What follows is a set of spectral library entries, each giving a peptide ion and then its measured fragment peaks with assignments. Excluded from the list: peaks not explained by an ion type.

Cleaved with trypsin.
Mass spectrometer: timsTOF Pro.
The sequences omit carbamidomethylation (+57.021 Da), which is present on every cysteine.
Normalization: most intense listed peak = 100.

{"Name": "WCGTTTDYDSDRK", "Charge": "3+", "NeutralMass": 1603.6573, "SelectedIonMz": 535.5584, "Mz": [383.178,383.673,401.209,418.245,449.699,488.244,491.715,505.272,541.741,588.216,602.283,620.298,689.270,700.792,766.336,783.359,804.289,880.373,898.387,999.431], "i": [7,10,9,12,8,10,13,21,7,11,9,100,7,20,7,72,15,10,48,30], "annotation": ["y6-H2O^2","y6-NH3^2","y3-NH3","y3","y7^2","y4-NH3","y8-NH3^2","y4","y9-H2O^2","b5-H2O","y5-H2O","y5","b6-H2O","y12-H2O^2","y6-NH3","y6","b7-H2O","y7-H2O","y7","y8"]}
Assignment confidence: 0.99

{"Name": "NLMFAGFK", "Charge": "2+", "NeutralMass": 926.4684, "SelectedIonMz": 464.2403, "Mz": [276.133,351.203,422.237,569.302,700.346], "i": [17,71,40,37,100], "annotation": ["internal-FAG","y3","y4","y5","y6"]}
Assignment confidence: 0.95